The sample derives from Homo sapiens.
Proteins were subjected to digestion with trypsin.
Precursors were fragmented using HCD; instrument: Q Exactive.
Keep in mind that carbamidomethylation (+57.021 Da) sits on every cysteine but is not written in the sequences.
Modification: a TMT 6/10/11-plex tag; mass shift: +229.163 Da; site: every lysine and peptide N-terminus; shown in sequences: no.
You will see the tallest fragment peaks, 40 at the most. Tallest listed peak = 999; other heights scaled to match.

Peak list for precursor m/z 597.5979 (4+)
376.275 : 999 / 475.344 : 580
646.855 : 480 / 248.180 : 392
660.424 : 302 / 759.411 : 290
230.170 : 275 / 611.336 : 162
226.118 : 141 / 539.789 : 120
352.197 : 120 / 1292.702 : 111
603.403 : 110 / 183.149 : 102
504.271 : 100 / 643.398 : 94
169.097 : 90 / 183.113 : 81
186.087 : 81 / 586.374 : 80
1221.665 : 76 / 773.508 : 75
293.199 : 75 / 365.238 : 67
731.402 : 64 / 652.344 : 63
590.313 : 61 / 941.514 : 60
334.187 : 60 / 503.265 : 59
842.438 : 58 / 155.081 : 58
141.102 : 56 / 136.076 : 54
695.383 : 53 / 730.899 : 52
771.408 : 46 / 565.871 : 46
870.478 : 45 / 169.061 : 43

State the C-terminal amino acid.
Lysine [K].

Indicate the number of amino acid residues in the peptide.
Residues: 19.

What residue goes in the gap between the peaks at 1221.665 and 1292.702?
For a gap of 71.037, the match is alanine (A), with residue mass 71.037.

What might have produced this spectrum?
LTHVDSPLEAPAGPLGQVK (99%)

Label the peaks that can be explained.
376.275: y1, 475.344: y2, 603.403: y3, 660.424: y4, 773.508: y5, 1221.665: b9, 611.336: b9^2, 1292.702: b10, 646.855: b10^2, 695.383: b11^2, 730.899: b12^2, 759.411: b13^2, 586.374: y3-NH3, 643.398: y4-NH3, 141.102: int AP-CO, 155.081: int GP, 169.097: int AP, 186.087: int GQ, 226.118: int PAG, 230.170: cleaved tag, 731.402: b12^2+i

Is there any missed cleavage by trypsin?
None present.